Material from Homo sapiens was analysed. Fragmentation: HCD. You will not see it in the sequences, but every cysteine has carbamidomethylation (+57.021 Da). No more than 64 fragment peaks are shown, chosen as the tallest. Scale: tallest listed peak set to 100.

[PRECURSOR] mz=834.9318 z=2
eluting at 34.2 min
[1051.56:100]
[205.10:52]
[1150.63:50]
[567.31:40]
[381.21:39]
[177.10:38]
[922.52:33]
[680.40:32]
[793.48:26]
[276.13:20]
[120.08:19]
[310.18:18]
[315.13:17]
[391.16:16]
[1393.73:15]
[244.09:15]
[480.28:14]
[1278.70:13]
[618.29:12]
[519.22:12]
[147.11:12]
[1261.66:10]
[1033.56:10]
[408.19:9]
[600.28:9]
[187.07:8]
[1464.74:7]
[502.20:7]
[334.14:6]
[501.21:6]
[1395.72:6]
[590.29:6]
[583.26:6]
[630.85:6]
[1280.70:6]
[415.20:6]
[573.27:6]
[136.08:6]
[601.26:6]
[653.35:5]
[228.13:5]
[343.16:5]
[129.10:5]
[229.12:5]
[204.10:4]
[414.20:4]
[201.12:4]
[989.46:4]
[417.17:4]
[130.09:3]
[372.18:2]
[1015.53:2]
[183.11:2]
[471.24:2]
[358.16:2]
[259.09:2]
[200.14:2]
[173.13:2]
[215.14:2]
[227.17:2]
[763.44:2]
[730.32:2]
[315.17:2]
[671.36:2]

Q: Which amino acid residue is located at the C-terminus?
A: K = lysine.

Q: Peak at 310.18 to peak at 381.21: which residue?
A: With a residue mass of 71.04, alanine (A) matches the gap of 71.03.

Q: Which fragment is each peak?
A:
y_1: 147.11
y_2: 310.18
y_3: 381.21
y_4: 480.28
y_5: 567.31
y_6: 680.40
y_7: 793.48
y_8: 922.52
y_9: 1051.56
y_10: 1150.63
y_11: 1278.70
y_12: 1393.73
y_13: 1464.74
b_2: 205.10
b_3: 276.13
b_4: 391.16
b_5: 519.22
b_6: 618.29
b_9: 989.46
y_1-H2O: 129.10
y_1-NH3: 130.09
y_9-H2O: 1033.56
y_11-NH3: 1261.66
y_11-H2O++: 630.85
b_5-H2O: 501.21
b_5-NH3: 502.20
b_6-H2O: 600.28
b_6-NH3: 601.26
a_2: 177.10
a_6: 590.29
int. LS-CO: 173.13
int. LS-H2O: 183.11
int. AD: 187.07
int. QV-CO: 200.14
int. LS: 201.12
int. IL: 227.17
int. QV: 228.13
int. VE: 229.12
int. DQ: 244.09
int. EE: 259.09
int. ADQ: 315.13
int. FAD: 334.14
int. DQV: 343.16
int. VEE: 358.16
int. EEI: 372.18
int. ADQV: 414.20
int. VEEI: 471.24
F immonium: 120.08
Y immonium: 136.08

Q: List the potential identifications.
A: GFADQVEEILSVAYK
P(correct): 0.99
Runners-up: nothing close

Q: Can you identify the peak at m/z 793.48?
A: m/z 793.48 is labelled y_7, which refers to the last 7 residues (ILSVAYK), charge 1+.

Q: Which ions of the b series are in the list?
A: b2, b3, b4, b5, b6 and b9.

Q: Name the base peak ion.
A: It is y_9 at m/z 1051.56: the last 9 residues (EEILSVAYK), charge 1+.